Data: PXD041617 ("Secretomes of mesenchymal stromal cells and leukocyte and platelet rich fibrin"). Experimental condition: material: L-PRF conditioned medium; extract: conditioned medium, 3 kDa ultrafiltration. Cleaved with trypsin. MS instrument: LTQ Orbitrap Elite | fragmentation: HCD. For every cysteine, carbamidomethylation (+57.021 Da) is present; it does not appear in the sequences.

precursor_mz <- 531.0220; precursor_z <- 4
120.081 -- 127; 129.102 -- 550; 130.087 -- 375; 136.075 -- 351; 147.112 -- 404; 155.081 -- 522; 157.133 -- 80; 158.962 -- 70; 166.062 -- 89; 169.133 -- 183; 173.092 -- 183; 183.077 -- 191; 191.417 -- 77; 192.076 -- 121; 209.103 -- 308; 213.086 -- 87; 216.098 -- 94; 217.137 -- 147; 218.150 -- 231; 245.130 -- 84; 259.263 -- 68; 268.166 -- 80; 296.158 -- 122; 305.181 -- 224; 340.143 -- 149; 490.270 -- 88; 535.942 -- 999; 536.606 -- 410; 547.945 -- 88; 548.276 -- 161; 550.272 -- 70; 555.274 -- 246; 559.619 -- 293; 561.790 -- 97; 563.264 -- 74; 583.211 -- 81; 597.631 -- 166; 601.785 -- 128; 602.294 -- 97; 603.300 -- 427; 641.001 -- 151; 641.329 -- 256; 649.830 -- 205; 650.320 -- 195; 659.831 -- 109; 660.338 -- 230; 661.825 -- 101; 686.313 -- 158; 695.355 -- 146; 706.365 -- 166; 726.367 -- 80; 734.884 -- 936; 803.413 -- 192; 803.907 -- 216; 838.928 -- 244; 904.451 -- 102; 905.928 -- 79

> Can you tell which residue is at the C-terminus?
Lysine, symbol K.

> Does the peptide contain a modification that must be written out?
No modification to report.

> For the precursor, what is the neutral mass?
The calculation (m/z − 1.00728) × 4 returns 2120.059 Da.

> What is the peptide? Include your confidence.
- EALMAHGLGNRVSVMSYSAK [0.99]

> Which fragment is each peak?
y15+++ 535.942
y14++ 734.884
y1-H2O 129.102
y17+++ 603.300
y1 147.112
y1-NH3 130.087
immonium Y 136.075
internal-AH 209.103
y16+++ 559.619
y5 555.274
y16++ 838.928
y2 218.150
b13-NH3++ 660.338
y3 305.181
y15++ iso1 803.907
y12++ 649.830
y15++ 803.413
b2-H2O 183.077
a2 173.092
y13++ 706.365
y6 686.313
y18+++ 641.001
internal-MAH 340.143
internal-LM-CO 217.137
b3-H2O 296.158
b13-H2O++ 659.831
y17++ 904.451
internal-LM 245.130
y14-NH3++ 726.367

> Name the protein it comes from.
Delta-aminolevulinic acid dehydratase (ALAD, P13716), residues 180 to 199.

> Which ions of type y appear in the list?
y1, y2, y3, y5, y6, y12, y13, y14, y15, y16, y17 and y18.